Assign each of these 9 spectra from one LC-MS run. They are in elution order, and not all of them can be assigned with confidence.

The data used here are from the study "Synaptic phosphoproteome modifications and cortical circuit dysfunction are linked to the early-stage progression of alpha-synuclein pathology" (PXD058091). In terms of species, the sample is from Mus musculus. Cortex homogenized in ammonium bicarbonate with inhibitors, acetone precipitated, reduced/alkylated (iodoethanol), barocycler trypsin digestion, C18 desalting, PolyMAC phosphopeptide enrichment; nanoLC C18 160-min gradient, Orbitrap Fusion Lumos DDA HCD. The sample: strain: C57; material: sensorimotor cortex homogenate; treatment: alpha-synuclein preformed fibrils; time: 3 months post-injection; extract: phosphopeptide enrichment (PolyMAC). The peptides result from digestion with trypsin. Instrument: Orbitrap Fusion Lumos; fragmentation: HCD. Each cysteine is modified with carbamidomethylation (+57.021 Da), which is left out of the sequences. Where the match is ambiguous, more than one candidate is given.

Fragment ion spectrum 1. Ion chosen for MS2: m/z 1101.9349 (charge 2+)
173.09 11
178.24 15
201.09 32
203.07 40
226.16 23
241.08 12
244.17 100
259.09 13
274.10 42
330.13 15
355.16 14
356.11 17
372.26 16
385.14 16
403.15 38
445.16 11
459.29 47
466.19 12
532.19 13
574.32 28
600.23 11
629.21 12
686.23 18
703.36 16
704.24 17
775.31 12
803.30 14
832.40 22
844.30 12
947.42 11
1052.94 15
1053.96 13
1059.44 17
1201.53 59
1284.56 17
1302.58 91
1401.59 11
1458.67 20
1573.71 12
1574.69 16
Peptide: SDAEEDGVTGS[+79.9663]QDEEDSKPK
Certainty: 98%
Mods: phosphorylation on S11
Formula: C83H132N23O45P
Precursor mass error: +3.0 ppm
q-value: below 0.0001
Species: Mus musculus
Observed mass: 2201.855 Da
Order not fixed by the main ion series: S1-D2, D6-G7, T9-Q12, P19-K20
Peak assignments: {"244.17": "y2", "1302.58": "y12-H3PO4", "1201.53": "y11-H3PO4", "459.29": "y4", "274.10": "b3", "203.07": "b2", "403.15": "b4", "201.09": "int. AE", "574.32": "y5", "226.16": "y2-H2O", "832.40": "y7", "1458.67": "y14-H3PO4", "686.23": "b7-H2O", "704.24": "b7", "372.26": "y3", "703.36": "y6", "385.14": "b4-H2O", "330.13": "int. AEE", "1052.94": "p-H3PO4++", "803.30": "b8", "532.19": "b5", "259.09": "int. EE", "629.21": "b6-H2O", "775.31": "a8", "1573.71": "y15-H3PO4", "241.08": "int. EE-H2O", "947.42": "y8", "445.16": "int. DAEE", "173.09": "int. AE-CO"}

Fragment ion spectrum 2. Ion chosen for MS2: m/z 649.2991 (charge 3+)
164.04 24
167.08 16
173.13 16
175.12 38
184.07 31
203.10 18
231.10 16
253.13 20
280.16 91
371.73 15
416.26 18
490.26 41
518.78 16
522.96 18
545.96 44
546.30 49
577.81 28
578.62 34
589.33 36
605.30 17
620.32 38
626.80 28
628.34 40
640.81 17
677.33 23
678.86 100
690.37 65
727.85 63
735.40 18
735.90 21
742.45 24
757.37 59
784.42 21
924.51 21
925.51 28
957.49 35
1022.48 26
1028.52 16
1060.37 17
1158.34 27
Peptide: GGS[+79.9663]PLTTTQGGS[+79.9663]PTKLQR
Certainty: 85%
Alternatives: GGS[+79.9663]PLTTT[+79.9663]QGGSPTKLQR - 15%
Localization is not certain.
Mods: phosphorylation on S3 and phosphorylation on S12
Formula: C74H130N24O33P2
Precursor mass error: +2.4 ppm
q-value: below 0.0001
Species: Mus musculus
Observed mass: 1944.875 Da
Order not fixed by the main ion series: G1-L5, T8-S12, P13-K15, L16-Q17
Peak assignments for the first candidate: {"678.86": "y13-H3PO4++", "727.85": "y13++", "628.34": "y12-H3PO4++", "175.12": "y1", "184.07": "b3-H3PO4", "577.81": "y11-H3PO4++", "626.80": "y11++", "925.51": "y9-H3PO4", "742.45": "y6", "677.33": "y12++", "735.90": "y14-H3PO4++ isotope", "735.40": "y14-H3PO4++", "416.26": "y3", "371.73": "y6++"}

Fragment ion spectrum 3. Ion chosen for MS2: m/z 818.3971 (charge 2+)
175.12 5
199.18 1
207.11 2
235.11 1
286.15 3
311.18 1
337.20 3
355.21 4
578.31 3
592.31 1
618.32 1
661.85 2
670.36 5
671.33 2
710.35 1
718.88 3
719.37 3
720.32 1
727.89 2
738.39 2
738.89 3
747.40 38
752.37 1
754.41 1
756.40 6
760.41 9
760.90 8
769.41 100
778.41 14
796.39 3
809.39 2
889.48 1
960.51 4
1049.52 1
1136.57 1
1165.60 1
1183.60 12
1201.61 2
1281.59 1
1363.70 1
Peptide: TPRPGS[+79.9663]AESALSVQR
Certainty: 90%
Mods: phosphorylation on S6
Formula: C64H111N22O26P
Precursor mass error: +1.2 ppm
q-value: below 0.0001
Species: Mus musculus
Observed mass: 1634.780 Da
Order not fixed by the main ion series: T1-R3, P4-S6, E8-Q14
Peak assignments: {"769.41": "p-H3PO4++", "1183.60": "y12-H3PO4", "175.12": "y1", "670.36": "y13-H3PO4++", "355.21": "b3", "960.51": "y9", "718.88": "y14-H3PO4++", "578.31": "b6-H3PO4", "286.15": "y2-NH3", "337.20": "b3-H2O", "809.39": "p-H2O++", "311.18": "int. RPG", "1281.59": "y12", "1049.52": "b11-H3PO4", "1363.70": "b14-H3PO4", "618.32": "b13-H3PO4++", "710.35": "y13-H2O++", "592.31": "y12-H3PO4++", "1136.57": "b12-H3PO4", "889.48": "y8"}

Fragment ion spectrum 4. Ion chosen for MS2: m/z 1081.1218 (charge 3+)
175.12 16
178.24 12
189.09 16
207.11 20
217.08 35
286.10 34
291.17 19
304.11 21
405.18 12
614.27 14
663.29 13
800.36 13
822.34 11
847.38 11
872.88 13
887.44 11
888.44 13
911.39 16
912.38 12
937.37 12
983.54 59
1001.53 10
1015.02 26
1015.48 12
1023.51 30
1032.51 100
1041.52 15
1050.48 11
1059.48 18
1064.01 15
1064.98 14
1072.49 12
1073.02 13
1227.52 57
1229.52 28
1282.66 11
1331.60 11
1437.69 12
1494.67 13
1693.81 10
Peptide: TDSFSNTASSPDATS[+79.9663]PTGPLPSDQHQEDSGK
Certainty: 30%
Alternatives: TDSFSNTAS[+79.9663]SPDATSPTGPLPSDQHQEDSGK - 15%; TDSFSNTASS[+79.9663]PDATSPTGPLPSDQHQEDSGK - 15%; TDSFSNT[+79.9663]ASSPDATSPTGPLPSDQHQEDSGK - 10%
Localization is not certain.
Observed mass: 3240.344 Da
Peak assignments for the first candidate: {"1227.52": "y11", "217.08": "b2", "286.10": "b3-H2O", "304.11": "b3", "291.17": "y3", "911.39": "b9", "189.09": "a2", "614.27": "y11++", "1494.67": "y14", "800.36": "y7", "663.29": "y6", "1437.69": "y13"}

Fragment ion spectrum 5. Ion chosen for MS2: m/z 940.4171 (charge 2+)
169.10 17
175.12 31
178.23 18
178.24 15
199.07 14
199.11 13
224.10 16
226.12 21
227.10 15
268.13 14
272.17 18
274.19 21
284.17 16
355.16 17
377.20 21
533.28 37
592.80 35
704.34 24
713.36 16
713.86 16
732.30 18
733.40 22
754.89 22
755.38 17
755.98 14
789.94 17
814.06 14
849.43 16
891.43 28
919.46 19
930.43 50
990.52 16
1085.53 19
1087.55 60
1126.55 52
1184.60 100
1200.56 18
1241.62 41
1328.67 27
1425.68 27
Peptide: ASDT[+79.9663]PSGPPAADTVGVAMR
Certainty: 90%
Alternatives: AS[+79.9663]DTPSGPPAADTVGVAMR - 10%
Localization is not certain.
Mods: phosphorylation on T4
Formula: C74H123N22O31PS
Precursor mass error: +0.7 ppm
Species: Mus musculus
Observed mass: 1878.820 Da
Order not fixed by the main ion series: A1-T4, P9-A10, A11-D12, T13-V14, G15-V16, A17-M18
Peak assignments for the first candidate: {"1184.60": "y12", "1087.55": "y11", "1241.62": "y13", "533.28": "y5", "592.80": "y12++", "175.12": "y1", "891.43": "p-H3PO4++", "1328.67": "y14", "754.89": "y16-H3PO4++", "733.40": "y7", "377.20": "y3", "919.46": "y9", "355.16": "int. PAAD", "169.10": "int. PA", "713.36": "y15++"}

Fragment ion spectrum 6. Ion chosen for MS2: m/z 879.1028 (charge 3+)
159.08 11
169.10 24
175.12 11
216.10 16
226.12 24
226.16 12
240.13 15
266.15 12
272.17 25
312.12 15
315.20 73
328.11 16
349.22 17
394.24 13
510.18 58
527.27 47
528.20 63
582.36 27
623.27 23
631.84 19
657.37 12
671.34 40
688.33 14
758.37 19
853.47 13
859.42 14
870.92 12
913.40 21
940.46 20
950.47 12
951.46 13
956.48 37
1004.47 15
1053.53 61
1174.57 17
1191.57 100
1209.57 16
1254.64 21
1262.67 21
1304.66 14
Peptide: KPPAPPS[+79.9663]PVQSQSPSTNWSPAVPAK
Certainty: 75%
Alternatives: KPPAPPSPVQSQS[+79.9663]PSTNWSPAVPAK - 10%
Localization is not certain.
Species: Mus musculus
Observed mass: 2634.287 Da
Peak assignments for the first candidate: {"315.20": "y3", "1053.53": "y10-NH3", "527.27": "y10-NH3++", "671.34": "y13++", "582.36": "y6", "1254.64": "y12", "1209.57": "b23++", "394.24": "b4", "951.46": "b9", "226.16": "b2", "266.15": "int. PPA", "657.37": "b7-H3PO4"}

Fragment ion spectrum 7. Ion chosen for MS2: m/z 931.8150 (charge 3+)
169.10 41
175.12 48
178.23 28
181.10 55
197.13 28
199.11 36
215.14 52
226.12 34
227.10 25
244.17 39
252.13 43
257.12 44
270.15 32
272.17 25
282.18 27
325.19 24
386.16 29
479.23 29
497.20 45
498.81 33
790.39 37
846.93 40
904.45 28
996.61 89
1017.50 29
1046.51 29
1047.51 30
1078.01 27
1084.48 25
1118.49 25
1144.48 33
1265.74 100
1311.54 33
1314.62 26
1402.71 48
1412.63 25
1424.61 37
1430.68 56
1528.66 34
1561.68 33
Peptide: [-17.0265]-QEAGQIS[+79.9663]PNRPTSVPTAPALSSIIAPK
Certainty: 60%
Observed mass: 2792.423 Da
Peak assignments: {"1265.74": "y13", "996.61": "y10", "1430.68": "b14-H3PO4", "497.20": "b5", "257.12": "int. AGQ", "252.13": "int. PTA-H2O", "244.17": "y2", "1528.66": "b14", "1144.48": "b10", "498.81": "y10++", "270.15": "int. PTA", "1047.51": "b10-H3PO4 isotope", "1046.51": "b10-H3PO4", "386.16": "int. EAGQ", "282.18": "int. PAL"}

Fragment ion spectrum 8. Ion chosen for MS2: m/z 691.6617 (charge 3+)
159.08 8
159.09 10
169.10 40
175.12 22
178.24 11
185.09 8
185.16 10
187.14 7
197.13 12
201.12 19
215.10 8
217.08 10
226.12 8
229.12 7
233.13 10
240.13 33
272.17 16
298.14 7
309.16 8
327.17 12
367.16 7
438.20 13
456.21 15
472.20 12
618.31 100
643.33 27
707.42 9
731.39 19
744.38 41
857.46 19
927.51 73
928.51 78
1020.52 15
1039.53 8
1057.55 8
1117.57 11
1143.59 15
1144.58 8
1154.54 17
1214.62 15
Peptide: TS[+79.9663]SLDTITGPYLTGQWPR
Certainty: 25%
Alternatives: TSS[+79.9663]LDTITGPYLTGQWPR - 20%; T[+79.9663]SSLDTITGPYLTGQWPR - 15%; TSSLDTIT[+79.9663]GPYLTGQWPR - 15%
Localization is not certain.
Observed mass: 2071.963 Da
Peak assignments for the first candidate: {"744.38": "y6", "643.33": "y5", "175.12": "y1", "857.46": "y7", "272.17": "y2", "1020.52": "y8", "1117.57": "y9", "159.09": "imm(W)"}

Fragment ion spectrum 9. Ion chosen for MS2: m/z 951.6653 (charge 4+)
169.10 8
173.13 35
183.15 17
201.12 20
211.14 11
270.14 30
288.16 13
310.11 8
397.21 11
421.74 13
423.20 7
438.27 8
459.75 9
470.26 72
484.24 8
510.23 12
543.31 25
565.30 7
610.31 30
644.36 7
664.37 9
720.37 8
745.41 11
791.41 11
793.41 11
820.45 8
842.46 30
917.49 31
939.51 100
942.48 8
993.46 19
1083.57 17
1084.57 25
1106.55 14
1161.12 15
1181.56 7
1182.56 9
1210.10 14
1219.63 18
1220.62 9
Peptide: GHDLSPLASDILTNTS[+79.9663]GS[+79.9663]MDEGDDYLPPTTPAVEK
Certainty: 20%
Alternatives: GHDLSPLASDILTNT[+79.9663]SGS[+79.9663]MDEGDDYLPPTTPAVEK - 15%; GHDLSPLASDILTNT[+79.9663]S[+79.9663]GSMDEGDDYLPPTTPAVEK - 15%; GHDLSPLASDILTNTS[+79.9663]GSMDEGDDY[+79.9663]LPPTTPAVEK - 10%
Localization is not certain.
Observed mass: 3802.632 Da
Peak assignments for the first candidate: {"939.51": "y9", "470.26": "y9++", "173.13": "int. LS-CO", "270.14": "int. TPA", "842.46": "y8", "543.31": "y5", "201.12": "int. LS", "993.46": "b10", "1219.63": "b12", "183.15": "int. PL-CO", "1106.55": "b11", "421.74": "y8++", "510.23": "b5", "791.41": "b8", "211.14": "int. PL", "397.21": "int. PPTT", "745.41": "y7", "720.37": "b7", "484.24": "int. PLASD", "169.10": "int. PA", "310.11": "b3", "644.36": "y6", "565.30": "int. PPTTPA", "423.20": "b4"}